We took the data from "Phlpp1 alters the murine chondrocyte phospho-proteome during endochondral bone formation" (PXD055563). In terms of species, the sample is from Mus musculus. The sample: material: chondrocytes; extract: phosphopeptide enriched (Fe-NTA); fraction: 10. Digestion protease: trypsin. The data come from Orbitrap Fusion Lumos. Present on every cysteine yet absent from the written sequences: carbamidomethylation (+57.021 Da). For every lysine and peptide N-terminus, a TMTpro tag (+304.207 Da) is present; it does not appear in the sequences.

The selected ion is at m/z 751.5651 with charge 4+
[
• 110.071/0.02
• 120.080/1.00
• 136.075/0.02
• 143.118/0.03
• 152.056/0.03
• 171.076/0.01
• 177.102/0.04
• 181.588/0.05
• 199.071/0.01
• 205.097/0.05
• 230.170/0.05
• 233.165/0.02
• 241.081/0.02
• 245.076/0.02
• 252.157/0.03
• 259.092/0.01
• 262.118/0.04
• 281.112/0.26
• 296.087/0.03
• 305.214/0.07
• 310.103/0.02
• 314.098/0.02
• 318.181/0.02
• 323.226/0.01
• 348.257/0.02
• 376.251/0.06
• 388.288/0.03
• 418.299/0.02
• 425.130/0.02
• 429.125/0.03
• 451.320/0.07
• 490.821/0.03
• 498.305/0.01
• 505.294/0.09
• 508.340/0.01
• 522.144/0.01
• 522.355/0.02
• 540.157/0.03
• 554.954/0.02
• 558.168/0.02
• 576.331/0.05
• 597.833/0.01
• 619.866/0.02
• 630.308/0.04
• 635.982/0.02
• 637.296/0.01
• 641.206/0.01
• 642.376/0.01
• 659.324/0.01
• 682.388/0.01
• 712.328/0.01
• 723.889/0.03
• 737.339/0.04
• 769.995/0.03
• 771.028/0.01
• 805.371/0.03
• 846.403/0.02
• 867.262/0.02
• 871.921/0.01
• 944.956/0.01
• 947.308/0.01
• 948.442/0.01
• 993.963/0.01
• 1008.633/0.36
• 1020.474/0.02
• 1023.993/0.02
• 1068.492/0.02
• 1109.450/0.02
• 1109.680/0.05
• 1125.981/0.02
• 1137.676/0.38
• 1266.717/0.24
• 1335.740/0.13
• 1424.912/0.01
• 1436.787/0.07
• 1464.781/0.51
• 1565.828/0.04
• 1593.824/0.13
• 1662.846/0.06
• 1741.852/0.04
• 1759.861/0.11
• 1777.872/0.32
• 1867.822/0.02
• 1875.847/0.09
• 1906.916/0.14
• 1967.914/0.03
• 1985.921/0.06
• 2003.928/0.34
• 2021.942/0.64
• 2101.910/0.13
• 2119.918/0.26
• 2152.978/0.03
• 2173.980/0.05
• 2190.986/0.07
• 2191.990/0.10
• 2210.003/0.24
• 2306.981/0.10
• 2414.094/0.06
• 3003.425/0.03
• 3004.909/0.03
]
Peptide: AEAKEES[+79.9663]EES[+79.9663]DEDMGFGLFD (99%)
Modifications: phosphorylation on S7 and phosphorylation on S10; Formula: C109[13C]14H187N23[15N]4O53P2S; Precursor mass error: -0.1 ppm; Precursor neutral mass: 3002.231 Da; Residues whose order the peaks leave open: S7-E9, S10-D13, M14-L18, F19-D20
Peak identities:
* 120.080 = F immonium
* 177.102 = int. GF-CO
* 205.097 = int. GF
* 241.081 = int. EE-H2O
* 245.076 = int. DE
* 259.092 = int. EE
* 262.118 = int. GFG
* 281.112 = y2
* 305.214 = whole tag
* 318.181 = int. FGL
* 348.257 = a1
* 376.251 = b1
* 505.294 = b2
* 576.331 = b3
* 637.296 = y6-H2O
* 846.403 = b9^2+
* 1008.633 = b4
* 1109.450 = b13^2+
* 1109.680 = a5
* 1125.981 = b14-H3PO4^2+
* 1137.676 = b5
* 1266.717 = b6
* 1335.740 = b7-H3PO4
* 1464.781 = b8-H3PO4
* 1593.824 = b9-H3PO4
* 1875.847 = b11-H3PO4
* 2119.918 = b13-H3PO4